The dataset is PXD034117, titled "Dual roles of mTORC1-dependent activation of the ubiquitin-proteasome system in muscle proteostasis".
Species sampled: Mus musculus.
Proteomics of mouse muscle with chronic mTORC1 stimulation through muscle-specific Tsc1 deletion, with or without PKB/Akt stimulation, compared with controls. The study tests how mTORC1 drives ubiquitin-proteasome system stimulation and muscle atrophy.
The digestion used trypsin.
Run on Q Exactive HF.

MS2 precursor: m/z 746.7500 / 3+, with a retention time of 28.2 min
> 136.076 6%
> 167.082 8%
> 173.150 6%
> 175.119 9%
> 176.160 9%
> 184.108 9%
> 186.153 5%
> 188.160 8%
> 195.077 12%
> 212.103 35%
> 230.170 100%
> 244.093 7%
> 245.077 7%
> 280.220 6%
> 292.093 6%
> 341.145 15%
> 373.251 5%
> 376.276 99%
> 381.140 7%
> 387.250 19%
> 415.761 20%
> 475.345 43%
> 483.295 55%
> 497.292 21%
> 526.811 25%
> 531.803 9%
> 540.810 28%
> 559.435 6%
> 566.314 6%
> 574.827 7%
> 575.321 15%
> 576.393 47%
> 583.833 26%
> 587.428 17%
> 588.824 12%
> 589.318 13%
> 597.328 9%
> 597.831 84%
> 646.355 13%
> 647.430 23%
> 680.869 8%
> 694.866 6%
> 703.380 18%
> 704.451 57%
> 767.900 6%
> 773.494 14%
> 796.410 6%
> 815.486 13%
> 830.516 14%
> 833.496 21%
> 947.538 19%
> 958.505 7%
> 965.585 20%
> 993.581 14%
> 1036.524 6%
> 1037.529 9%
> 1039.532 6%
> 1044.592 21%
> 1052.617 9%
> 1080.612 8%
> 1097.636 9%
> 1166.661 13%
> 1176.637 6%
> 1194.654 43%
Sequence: (+229.16)-K(+229.16)GEGYSNPNEGATVK(+229.16)
Confidence: firm
Modified residues: a TMT 6/10/11-plex tag on the N-terminus, a TMT 6/10/11-plex tag on K1 and a TMT 6/10/11-plex tag on K15; Monoisotopic mass: 2237.2260 Da; Error: +0.9 ppm; Backbone bonds with an ion: 13 of 14; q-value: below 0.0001; Measured neutral mass: 2237.228 Da; Residues the ladder does not order: G2-E3
Labelled peaks:
* 230.170 = tag ion
* 376.276 = y1
* 597.831 = b7^2
* 704.451 = y5
* 576.393 = y3
* 1194.654 = b7
* 475.345 = y2
* 212.103 = internal-NP
* 540.810 = b6^2
* 647.430 = y4
* 833.496 = y6
* 497.292 = b5^2
* 1044.592 = y8
* 415.761 = b4^2
* 965.585 = a5
* 387.250 = b3^2
* 947.538 = y7
* 703.380 = b9^2
* 587.428 = b1
* 341.145 = internal-PNE
* 830.516 = b4
* 993.581 = b5
* 773.494 = b3
* 589.318 = b7-NH3^2
* 646.355 = b8^2
* 815.486 = y6-H2O
* 1166.661 = a7
* 588.824 = b7-H2O^2
* 1052.617 = a6
* 531.803 = b6-H2O^2
* 184.108 = internal-NP-CO
* 1080.612 = b6
* 244.093 = internal-NE
* 136.076 = imm Y
* 559.435 = a1
* 796.410 = b11^2
* 767.900 = b10^2
* 694.866 = b9-NH3^2
* 1176.637 = b7-H2O